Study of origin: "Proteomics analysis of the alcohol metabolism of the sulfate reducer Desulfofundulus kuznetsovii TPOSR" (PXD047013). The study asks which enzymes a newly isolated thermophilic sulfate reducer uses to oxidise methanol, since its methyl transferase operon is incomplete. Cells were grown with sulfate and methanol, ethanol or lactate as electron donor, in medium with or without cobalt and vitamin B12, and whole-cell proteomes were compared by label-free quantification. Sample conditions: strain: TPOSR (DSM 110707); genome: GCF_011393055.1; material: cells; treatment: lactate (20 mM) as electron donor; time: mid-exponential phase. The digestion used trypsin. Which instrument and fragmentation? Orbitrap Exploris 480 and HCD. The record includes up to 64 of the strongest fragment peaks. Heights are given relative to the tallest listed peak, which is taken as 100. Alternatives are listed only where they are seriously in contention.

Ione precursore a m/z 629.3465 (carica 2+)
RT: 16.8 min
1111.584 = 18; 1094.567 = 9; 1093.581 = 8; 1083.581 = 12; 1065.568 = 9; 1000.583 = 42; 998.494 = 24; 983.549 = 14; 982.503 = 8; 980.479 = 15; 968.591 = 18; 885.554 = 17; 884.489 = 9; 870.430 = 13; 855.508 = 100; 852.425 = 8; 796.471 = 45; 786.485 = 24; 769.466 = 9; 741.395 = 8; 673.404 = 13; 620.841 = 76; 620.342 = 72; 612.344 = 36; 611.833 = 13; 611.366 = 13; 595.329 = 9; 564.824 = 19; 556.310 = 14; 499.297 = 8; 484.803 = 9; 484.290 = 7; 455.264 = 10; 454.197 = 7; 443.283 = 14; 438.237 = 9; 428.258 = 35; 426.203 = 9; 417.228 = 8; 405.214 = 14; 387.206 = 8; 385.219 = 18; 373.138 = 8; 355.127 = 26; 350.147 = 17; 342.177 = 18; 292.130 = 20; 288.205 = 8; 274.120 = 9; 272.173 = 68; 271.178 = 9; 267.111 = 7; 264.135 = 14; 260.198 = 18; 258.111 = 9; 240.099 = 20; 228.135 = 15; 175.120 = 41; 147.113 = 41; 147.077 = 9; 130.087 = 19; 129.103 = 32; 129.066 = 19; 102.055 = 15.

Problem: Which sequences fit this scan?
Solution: EQN[Deamidated]VLREQLK
Confidence: firm, 99%

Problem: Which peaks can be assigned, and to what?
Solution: 102.055 [a1]; 129.103 [y1-H2O]; 130.087 [y1-NH3]; 147.113 [y1]; 240.099 [b2-H2O]; 258.111 [b2]; 260.198 [y2]; 355.127 [b3-H2O]; 373.138 [b3]; 443.283 [y7++]; 454.197 [b4-H2O]; 484.290 [int N[Deamidated]VLR]; 499.297 [y4-H2O]; 556.310 [y9-NH3++]; 564.824 [y9++]; 620.342 [precursor-H2O++]; 620.841 [precursor-NH3++]; 673.404 [y5]; 741.395 [b6]; 769.466 [y6-NH3]; 786.485 [y6]; 852.425 [b7-H2O]; 870.430 [b7]; 885.554 [y7]; 980.479 [b8-H2O]; 983.549 [y8-NH3]; 998.494 [b8]; 1000.583 [y8]; 1083.581 [a9]; 1093.581 [b9-H2O]; 1094.567 [b9-NH3]; 1111.584 [b9]

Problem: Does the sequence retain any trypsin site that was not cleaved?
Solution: Count: 1. Location: after R6.

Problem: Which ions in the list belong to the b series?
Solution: b2, b3, b6, b7, b8 and b9.